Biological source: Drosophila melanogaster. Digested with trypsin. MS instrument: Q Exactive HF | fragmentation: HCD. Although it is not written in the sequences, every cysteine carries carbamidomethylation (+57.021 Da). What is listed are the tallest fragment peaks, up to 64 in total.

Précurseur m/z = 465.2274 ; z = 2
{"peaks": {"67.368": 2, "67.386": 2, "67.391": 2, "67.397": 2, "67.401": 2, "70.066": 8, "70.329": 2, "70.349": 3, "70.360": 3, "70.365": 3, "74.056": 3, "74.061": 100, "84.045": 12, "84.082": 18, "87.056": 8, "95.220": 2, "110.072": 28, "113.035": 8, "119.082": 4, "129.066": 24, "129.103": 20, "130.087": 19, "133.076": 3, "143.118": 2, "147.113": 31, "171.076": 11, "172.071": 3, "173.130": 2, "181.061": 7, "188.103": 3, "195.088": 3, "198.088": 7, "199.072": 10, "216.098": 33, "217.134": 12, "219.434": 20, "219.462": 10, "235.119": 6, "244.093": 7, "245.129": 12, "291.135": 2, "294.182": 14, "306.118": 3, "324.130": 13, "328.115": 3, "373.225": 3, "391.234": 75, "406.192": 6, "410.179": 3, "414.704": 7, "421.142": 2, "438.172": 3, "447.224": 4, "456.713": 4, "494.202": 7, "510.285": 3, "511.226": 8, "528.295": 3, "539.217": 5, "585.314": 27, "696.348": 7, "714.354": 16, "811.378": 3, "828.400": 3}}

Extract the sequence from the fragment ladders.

Since the precursor at m/z 465.2274 has charge 2+, its neutral mass is 928.440 Da.

y ions in order from the C-terminus, measured from water plus a proton (19.018):
y1 147.113: +128.095 = K
y2 294.182: +147.069 = F
y3 391.234: +97.052 = P
y4 528.295: +137.061 = H
y5 585.314: +57.019 = G
y6 714.354: +129.040 = E
y7 828.400: +114.046 = N
From the last y ion up to MH+: 101.05 = T

From the N-terminus, the b series, with one proton (1.007) as its origin:
b2 216.098: +215.091 = a mass that would fit N + T, or Q + S
b? 539.217: +323.119 = a mass that would fit H + W
Last b ion to whole peptide (MH+, less water): 372.22 = a stretch of undetermined residues

Match = TNEGHPFK, mass (calc.) = 928.440 Da.

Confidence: 99%
Assigned peaks:
ion	m/z
y1	147.11
y2	294.18
y3	391.23
y4	528.30
y5	585.31
y6	714.35
y7	828.40
y7 2+	414.70
b2	216.10
b5	539.22
y1-H2O	129.10
y1-NH3	130.09
y3-H2O	373.23
y4-H2O	510.29
y6-H2O	696.35
y7-NH3	811.38
y7-NH3 2+	406.19
b2-H2O	198.09
b2-NH3	199.07
b3-NH3	328.12
a1	74.06
a2	188.10
a5	511.23
precursor-NH3 2+	456.71
GH internal	195.09
PF-CO internal	217.13
HP internal	235.12
NE internal	244.09
PF internal	245.13
EGH-H2O internal	306.12
EGH internal	324.13
NEGH internal	438.17
immonium P	70.07
immonium E-H2O	84.05
immonium K-NH3	84.08
immonium N	87.06
immonium H	110.07